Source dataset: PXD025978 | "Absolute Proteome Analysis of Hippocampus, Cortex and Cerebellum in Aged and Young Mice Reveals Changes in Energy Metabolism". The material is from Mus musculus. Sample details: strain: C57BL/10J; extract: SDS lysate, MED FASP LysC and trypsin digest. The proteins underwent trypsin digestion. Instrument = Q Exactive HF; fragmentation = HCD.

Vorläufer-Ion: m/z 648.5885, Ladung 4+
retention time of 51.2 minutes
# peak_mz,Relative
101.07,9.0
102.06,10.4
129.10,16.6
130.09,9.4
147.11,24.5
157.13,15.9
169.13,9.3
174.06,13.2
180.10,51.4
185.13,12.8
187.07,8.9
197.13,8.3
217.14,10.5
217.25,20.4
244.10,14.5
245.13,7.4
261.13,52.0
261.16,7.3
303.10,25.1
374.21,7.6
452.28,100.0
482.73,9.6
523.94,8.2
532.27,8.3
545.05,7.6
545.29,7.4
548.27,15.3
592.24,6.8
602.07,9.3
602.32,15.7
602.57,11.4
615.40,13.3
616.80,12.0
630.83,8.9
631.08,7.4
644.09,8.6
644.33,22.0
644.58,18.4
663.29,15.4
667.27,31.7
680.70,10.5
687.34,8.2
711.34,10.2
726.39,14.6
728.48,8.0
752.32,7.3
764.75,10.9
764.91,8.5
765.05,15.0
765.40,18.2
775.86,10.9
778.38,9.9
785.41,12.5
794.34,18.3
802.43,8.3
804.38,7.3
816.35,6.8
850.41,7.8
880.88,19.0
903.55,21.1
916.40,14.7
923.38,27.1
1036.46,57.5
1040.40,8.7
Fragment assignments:
101.07: Q immonium
102.06: E immonium
129.10: y1-H2O+
130.09: y1-NH3+
147.11: y1+
187.07: b2+
482.73: b8++
532.27: b9++
602.07: y20++++
602.32: y20++++ isotope
602.57: y20++++ 2nd isotope
615.40: y5+
630.83: y21++++
631.08: y21++++ isotope
644.09: prec-H2O++++
644.33: prec-NH3++++
644.58: prec-NH3++++ isotope
680.70: y17+++
711.34: b12++
726.39: y18+++
728.48: y6+
764.91: y13++
775.86: b13++
802.43: y20+++
804.38: b14++
Candidate sequences:
  ADLDHQRQVTQEEGQQLARQLK (very strong, 99%)
Modifications: none
Theoretical neutral mass: 2590.3212 Da
Mass error: +1.4 ppm
Backbone bonds with an ion: 12 of 21
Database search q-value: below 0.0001
From protein: Ras-related protein R-Ras2 (Rras2, P62071)
Location: 129-150
Taxon: Mus musculus
Observed mass: 2590.325 Da
Order not fixed by the main ion series: L3-D4, Q6-Q8, T10-E12, A18-L21
Another precursor seems to contribute: LM[Oxidation]IEMDGTENK [z=2] - b2+ 261.13, y2+ 261.16, b3+ 374.21, y5+ 548.27, y6+ 663.29, y7+ 794.34, y8+ 923.38, y9+ 1036.46